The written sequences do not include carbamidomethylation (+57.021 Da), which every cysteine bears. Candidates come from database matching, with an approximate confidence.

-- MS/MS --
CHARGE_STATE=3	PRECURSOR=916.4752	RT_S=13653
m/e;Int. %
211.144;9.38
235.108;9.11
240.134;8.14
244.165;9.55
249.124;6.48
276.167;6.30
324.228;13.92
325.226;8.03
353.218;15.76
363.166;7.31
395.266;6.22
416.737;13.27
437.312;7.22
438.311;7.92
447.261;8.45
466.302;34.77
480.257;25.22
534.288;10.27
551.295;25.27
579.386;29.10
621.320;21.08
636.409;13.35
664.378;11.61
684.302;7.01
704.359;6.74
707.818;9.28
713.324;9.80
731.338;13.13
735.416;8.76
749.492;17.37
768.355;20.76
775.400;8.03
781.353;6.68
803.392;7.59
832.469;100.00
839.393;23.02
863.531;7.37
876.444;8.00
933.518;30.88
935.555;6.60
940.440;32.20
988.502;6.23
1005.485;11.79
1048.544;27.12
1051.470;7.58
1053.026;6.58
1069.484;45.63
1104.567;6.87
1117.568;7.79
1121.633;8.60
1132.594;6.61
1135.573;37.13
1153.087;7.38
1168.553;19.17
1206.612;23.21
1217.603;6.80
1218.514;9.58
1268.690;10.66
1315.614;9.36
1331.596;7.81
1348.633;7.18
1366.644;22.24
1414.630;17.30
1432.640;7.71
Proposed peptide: AAPLLIGLGEGEFLCASDTPALAGFTR
How sure: 99%
PTMs: only the fixed ones; Chemical formula: C123H195N31O38S; Monoisotopic mass: 2746.4000 Da; Precursor mass error: +1.4 ppm; Bond coverage: 19 of 26; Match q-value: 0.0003; Residues whose order the peaks leave open: A1-P3, G9-E10, G11-F13, G24-F25, T26-R27
Ion assignments: 211.144 (int(PL)), 240.134 (b3), 249.124 (int(FT)), 276.167 (y2), 324.228 (int(PLL)), 325.226 (a4), 353.218 (b4), 395.266 (int(APLL)), 416.737 (y8++), 437.312 (int(PLLI)), 438.311 (a5), 466.302 (b5), 480.257 (y4), 551.295 (y5), 579.386 (b6), 636.409 (b7), 664.378 (y6), 735.416 (y7), 749.492 (b8), 832.469 (y8), 933.518 (y9), 935.555 (b10), 1048.544 (y10), 1117.568 (y11-H2O), 1135.573 (y11), 1206.612 (y12), 1268.690 (b13), 1348.633 (y13-H2O), 1366.644 (y13)
Probable second peptide in the scan: AGNFGPSVWDEGLTFVETAM(ox)SSGGSVK, charge 3, m/z 916.10; its peaks: 534.288 (y6), 621.320 (y7), 768.355 (y8), 839.393 (y9), 940.440 (y10), 1069.484 (y11), 1168.553 (y12), 1315.614 (y13)

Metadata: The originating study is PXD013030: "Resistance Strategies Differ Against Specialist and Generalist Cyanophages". Sample conditions: organism: Synechococcus; treatment: cyanophage infection. The protein sample was treated with trypsin for digestion. MS/MS on Q Exactive, fragmentation by HCD.